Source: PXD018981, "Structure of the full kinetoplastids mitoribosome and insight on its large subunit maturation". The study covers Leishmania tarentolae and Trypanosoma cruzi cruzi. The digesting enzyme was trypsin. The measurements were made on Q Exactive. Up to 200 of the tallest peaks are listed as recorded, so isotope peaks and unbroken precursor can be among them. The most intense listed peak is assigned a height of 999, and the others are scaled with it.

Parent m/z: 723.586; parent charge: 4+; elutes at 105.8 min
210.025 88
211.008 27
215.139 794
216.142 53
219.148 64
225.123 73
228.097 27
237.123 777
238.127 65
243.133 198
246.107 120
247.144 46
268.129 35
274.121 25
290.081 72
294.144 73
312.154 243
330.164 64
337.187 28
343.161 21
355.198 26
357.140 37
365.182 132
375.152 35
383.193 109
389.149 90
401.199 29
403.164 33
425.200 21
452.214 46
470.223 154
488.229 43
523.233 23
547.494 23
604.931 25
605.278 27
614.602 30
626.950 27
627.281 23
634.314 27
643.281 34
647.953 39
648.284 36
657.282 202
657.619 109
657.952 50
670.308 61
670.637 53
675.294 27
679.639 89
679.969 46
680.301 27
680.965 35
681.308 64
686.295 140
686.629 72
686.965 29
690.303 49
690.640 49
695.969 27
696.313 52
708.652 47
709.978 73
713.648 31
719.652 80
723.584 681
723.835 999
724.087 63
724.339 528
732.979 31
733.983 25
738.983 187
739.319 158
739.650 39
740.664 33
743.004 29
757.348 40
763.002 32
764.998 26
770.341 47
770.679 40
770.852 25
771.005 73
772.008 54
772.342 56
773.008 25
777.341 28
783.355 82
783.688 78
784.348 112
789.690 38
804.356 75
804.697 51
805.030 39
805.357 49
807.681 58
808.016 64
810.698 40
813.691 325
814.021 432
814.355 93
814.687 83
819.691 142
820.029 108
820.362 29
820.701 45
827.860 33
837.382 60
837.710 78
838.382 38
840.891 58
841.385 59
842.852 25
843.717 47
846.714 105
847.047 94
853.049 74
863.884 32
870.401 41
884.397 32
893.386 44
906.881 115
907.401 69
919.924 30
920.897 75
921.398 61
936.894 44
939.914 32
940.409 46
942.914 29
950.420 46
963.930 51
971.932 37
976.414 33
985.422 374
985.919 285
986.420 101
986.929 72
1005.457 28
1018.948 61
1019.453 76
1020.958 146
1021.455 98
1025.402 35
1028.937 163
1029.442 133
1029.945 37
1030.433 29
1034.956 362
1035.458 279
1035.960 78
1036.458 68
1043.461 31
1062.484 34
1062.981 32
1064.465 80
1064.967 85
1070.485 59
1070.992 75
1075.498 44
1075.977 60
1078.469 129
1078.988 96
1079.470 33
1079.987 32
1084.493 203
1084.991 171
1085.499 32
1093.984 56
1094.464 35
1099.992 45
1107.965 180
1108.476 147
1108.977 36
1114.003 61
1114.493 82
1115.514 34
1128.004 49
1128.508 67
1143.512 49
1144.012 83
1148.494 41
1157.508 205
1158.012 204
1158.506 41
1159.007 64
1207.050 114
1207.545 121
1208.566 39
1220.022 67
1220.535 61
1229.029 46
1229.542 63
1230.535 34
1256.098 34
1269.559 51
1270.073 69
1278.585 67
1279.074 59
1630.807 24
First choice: EISASPSTGYKSAHDAEEGHIC(cam)EVVFA (prob. 90%)
Modified residues: carbamidomethylation on C22
Formula: C124H187N33O45S
Calculated mass: 2890.3080 Da
Explained intensity: 34%
Cleavages seen: 10 of 26
Annotated peaks:
* 237.123 = y2
* 740.664 = y20 3+
* 243.133 = b2
* 330.164 = b3
* 401.199 = b4
* 488.229 = b5
* 1208.566 = b12
* 1084.493 = b21 2+
* 1229.029 = b23 2+
* 819.691 = b23 3+
* 1278.585 = b24 2+
* 225.123 = b2-H2O
* 312.154 = b3-H2O
* 383.193 = b4-H2O
* 470.223 = b5-H2O
* 757.348 = b15-H2O 2+
* 950.420 = b19-H2O 2+
* 1018.948 = b20-H2O 2+
* 1075.498 = b21-H2O 2+
* 1075.977 = b21-NH3 2+
* 1220.022 = b23-H2O 2+
* 1269.559 = b24-H2O 2+
* 215.139 = a2
* 723.584 = p 4+
* 228.097 = int(SAS-H2O)
* 246.107 = int(SAS)
* 343.161 = int(SASP)
* 389.149 = int(C(cam)EV)
* 403.164 = int(IC(cam)E)
* 634.314 = int(PSTGYK)
* 216.142 = a2 isotope
* 238.127 = y2 isotope
* 723.835 = p 4+ isotope
* 724.087 = p 4+ 2nd isotope
* 820.029 = b23 3+ isotope
* 820.362 = b23 3+ 2nd isotope
* 820.701 = b23 3+ 3rd isotope
* 1019.453 = b20-H2O 2+ isotope
* 1084.991 = b21 2+ isotope
* 1085.499 = b21 2+ 2nd isotope